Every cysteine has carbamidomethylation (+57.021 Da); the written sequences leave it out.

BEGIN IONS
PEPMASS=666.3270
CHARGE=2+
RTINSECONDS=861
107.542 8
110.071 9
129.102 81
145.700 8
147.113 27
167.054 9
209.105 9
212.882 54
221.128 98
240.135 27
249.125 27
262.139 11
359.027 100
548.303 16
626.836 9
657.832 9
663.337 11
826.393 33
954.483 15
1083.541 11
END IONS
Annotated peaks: y1 +K = 147.113, y2 +D = 262.139, y5 +TGK = 548.303, y6 +D = 663.337, y7 +Y = 826.393, y8 +K = 954.483, y9 +E = 1083.541, b2 +TF = 249.125, y1-H2O = 129.102, a2 = 221.128
Best match: TFEKYDTGKDK
Chance of being right: 0.99
Precursor mass error: -0.8 ppm

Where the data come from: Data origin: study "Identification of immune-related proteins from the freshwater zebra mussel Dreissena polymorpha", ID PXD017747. The sample was prepared from Dreissena polymorpha. Proteins were proteolysed with trypsin. Instrument of acquisition: Q Exactive HF.